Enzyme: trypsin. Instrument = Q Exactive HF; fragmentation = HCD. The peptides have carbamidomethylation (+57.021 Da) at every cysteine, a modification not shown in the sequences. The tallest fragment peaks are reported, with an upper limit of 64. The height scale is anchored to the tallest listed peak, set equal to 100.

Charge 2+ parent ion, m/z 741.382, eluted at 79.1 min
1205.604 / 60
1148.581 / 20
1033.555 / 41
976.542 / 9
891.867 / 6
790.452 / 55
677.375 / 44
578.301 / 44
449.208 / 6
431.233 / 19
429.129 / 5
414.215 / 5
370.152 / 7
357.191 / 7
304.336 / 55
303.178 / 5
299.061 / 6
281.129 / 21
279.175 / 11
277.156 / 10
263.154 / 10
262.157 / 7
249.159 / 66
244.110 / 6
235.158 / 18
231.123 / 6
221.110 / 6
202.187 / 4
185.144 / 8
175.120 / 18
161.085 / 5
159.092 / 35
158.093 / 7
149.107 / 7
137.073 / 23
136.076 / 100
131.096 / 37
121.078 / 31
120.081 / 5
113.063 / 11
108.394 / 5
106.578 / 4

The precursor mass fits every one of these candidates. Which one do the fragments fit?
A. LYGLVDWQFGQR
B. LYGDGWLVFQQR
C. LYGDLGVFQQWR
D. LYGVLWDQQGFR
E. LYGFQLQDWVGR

Answer: B, LYGDGWLVFQQR.

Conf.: 99%
Explained peaks:
imm(F)	120.081
imm(Y)	136.076
y1-17	158.093
imm(W)	159.092
y1	175.120
internal GW	244.110
a2	249.159
b2	277.156
y2	303.178
internal GWL	357.191
y3-17	414.215
y3	431.233
b4	449.208
y4	578.301
y5	677.375
y6	790.452
y7	976.542
y8	1033.555
y9	1148.581
y10	1205.604